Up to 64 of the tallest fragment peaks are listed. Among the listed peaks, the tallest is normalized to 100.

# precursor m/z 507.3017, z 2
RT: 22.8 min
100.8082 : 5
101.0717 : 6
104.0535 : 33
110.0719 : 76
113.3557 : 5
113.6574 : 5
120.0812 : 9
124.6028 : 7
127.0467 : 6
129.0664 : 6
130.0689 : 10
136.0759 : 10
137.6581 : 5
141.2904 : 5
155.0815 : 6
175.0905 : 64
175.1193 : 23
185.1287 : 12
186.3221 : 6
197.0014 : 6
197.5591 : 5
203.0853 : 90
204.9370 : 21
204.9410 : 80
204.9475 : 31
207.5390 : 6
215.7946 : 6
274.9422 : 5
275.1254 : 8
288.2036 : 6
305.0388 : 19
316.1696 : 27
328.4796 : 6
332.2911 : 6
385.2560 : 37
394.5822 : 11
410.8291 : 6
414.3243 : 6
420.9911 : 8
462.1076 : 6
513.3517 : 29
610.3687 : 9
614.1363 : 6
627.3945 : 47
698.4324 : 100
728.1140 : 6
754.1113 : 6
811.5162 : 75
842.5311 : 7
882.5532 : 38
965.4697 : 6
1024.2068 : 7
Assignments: 104.0535 M immonium, 175.0905 a2, 175.1193 y1, 185.1287 int. AL, 203.0853 b2, 288.2036 y2, 316.1696 b3, 385.2560 y3, 513.3517 y4, 610.3687 y5-NH3, 627.3945 y5, 698.4324 y6, 811.5162 y7, 882.5532 y8
Best hit: MALANKPLR
Confidence: 99%
Close rivals: nothing close
Modifications: none; Elemental formula: C44H80N14O11S; Theoretical neutral mass: 1012.5852 Da; Mass error: +3.6 ppm; Share of listed intensity explained: 57%; Bonds covered: 8 of 8; Protein match: Lysine-specific demethylase 2B (KDM2B, Q8NHM5); Organism: Homo sapiens; Residues the ladder does not order: none

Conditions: The specimen is from Homo sapiens. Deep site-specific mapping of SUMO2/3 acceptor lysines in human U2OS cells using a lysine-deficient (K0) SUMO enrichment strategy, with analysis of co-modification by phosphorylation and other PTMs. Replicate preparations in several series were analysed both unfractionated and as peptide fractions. Sample details: strain: U2OS; material: cells; method: Q Exactive HF; fraction: F4. For digestion, trypsin was used. Dissociation method: HCD.